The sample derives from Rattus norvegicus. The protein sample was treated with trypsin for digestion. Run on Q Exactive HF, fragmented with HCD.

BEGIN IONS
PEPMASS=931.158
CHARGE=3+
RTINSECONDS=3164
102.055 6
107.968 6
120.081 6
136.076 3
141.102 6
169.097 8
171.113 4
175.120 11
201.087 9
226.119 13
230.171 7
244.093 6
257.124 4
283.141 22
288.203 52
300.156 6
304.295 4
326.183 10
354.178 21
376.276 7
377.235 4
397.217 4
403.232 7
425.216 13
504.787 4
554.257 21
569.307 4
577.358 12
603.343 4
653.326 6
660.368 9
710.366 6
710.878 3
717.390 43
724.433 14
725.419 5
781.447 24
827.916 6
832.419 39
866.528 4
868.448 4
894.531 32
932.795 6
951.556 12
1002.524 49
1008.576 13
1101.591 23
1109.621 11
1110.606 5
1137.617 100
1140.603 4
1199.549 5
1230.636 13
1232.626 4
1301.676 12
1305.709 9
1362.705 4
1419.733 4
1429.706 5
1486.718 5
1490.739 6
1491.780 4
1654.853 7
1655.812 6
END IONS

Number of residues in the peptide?
27 residues in total.

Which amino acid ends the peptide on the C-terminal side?
Arginine, i.e. R.

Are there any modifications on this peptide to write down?
Yes. To be listed: a TMT 6/10/11-plex tag on the N-terminus.

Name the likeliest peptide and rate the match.
(+229.16)-FSLFGLGGEPAGGAAEVAVDGGTVDLR - 0.99

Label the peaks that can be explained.
175.120  y1
288.203  y2
403.232  y3
603.343  y5
660.368  y6
717.390  y7
832.419  y8
1002.524  y10
1101.591  y11
1230.636  y12
1301.676  y13
1654.853  y18
827.916  y18^2
377.235  b1
577.358  b3
724.433  b4
781.447  b5
894.531  b6
951.556  b7
1008.576  b8
1137.617  b9
1305.709  b11
1419.733  b13
1109.621  a9
141.102  PA-CO internal
169.097  PA internal
171.113  GL internal
201.087  AE internal
226.119  PAG internal
244.093  GGE internal
257.124  AGGA internal
283.141  PAGG internal
300.156  AEV internal
354.178  PAGGA internal
425.216  PAGGAA internal
102.055  immonium E
120.081  immonium F
230.171  whole tag

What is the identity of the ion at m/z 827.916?
At m/z 827.916: y18^2, corresponding to the last 18 residues (PAGGAAEVAVDGGTVDLR), charge 2+.

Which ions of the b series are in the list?
b1, b3, b4, b5, b6, b7, b8, b9, b11 and b13.

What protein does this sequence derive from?
Golgi-resident adenosine 3',5'-bisphosphate 3'-phosphatase (Bpnt2, D4AD37), residues 36 to 62.

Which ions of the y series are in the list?
y1, y2, y3, y5, y6, y7, y8, y10, y11, y12, y13 and y18.